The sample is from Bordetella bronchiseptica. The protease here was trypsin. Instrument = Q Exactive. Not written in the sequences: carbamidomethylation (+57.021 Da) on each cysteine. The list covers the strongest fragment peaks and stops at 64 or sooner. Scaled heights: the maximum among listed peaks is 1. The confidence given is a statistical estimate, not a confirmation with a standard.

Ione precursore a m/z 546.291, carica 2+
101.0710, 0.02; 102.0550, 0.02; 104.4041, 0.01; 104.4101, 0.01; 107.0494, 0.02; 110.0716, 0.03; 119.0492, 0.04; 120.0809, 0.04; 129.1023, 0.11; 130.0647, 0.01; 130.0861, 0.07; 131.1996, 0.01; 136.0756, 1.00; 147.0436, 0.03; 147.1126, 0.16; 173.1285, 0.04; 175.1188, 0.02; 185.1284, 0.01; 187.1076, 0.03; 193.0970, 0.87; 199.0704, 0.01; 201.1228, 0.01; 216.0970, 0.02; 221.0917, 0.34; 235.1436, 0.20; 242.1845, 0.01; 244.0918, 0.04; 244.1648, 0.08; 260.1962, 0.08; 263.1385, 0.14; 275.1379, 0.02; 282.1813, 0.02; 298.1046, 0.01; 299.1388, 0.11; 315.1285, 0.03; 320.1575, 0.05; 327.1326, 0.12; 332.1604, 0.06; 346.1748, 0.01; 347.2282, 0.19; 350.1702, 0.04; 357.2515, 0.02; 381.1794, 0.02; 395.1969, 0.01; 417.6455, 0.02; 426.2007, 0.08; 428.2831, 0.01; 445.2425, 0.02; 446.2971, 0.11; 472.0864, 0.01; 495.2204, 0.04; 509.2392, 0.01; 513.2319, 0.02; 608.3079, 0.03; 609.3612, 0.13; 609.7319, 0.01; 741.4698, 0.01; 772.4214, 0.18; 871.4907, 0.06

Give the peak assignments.
ion	m/z
y1	147.1126
y2	260.1962
y3	347.2282
y4	446.2971
y5	609.3612
y6	772.4214
y7	871.4907
b2	221.0917
b3	320.1575
y1-18	129.1023
y1-17	130.0861
y2-18	242.1845
y4-18	428.2831
a2	193.0970
internal-SL-28	173.1285
internal-VS	187.1076
internal-SL	201.1228
internal-YV-28	235.1436
internal-YV	263.1385
internal-YY-28	299.1388
internal-YY	327.1326
internal-YVS-18	332.1604
internal-YVS	350.1702
internal-YVY	426.2007
internal-YYVS	513.2319
imm Y	136.0756

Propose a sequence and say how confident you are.
1. GYVYYVSLK 99%

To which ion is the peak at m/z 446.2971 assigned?
m/z 446.2971 is identified as y4, representing the last 4 residues (VSLK), charge 1+.

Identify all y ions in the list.
y1, y2, y3, y4, y5, y6 and y7.

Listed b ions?
b2 and b3.